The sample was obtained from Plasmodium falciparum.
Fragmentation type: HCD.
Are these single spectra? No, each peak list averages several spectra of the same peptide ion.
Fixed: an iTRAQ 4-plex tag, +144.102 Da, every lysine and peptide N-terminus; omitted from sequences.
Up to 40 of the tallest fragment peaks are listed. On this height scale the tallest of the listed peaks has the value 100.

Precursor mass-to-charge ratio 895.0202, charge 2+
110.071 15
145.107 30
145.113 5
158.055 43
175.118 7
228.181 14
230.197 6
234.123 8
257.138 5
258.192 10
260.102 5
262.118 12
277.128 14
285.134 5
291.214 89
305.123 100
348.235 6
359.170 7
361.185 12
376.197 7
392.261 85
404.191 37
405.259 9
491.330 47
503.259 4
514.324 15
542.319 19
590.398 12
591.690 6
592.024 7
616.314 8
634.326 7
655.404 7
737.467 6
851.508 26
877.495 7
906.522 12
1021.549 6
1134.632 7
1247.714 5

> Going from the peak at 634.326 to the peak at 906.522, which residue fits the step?
The match is lysine (K) with an iTRAQ 4-plex tag: gap 272.196, residue mass 272.197.

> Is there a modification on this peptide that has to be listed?
No modifications to list.

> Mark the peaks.
y1 +K 291.214, y4 +NND 634.326, y5 +K 906.522, y6 +D 1021.549, y7 +I 1134.632, y8 +L 1247.714, b1 +L 258.192, b2 +F 405.259, b3 +H 542.319, b4 +L 655.404, y3-NH3 503.259, y4-H2O 616.314, a1 230.197, a3 514.324, immonium H 110.071, cleaved tag 145.107

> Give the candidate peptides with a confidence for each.
- LFHLIDKNNDK (99%)

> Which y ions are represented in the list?
y1, y4, y5, y6, y7 and y8.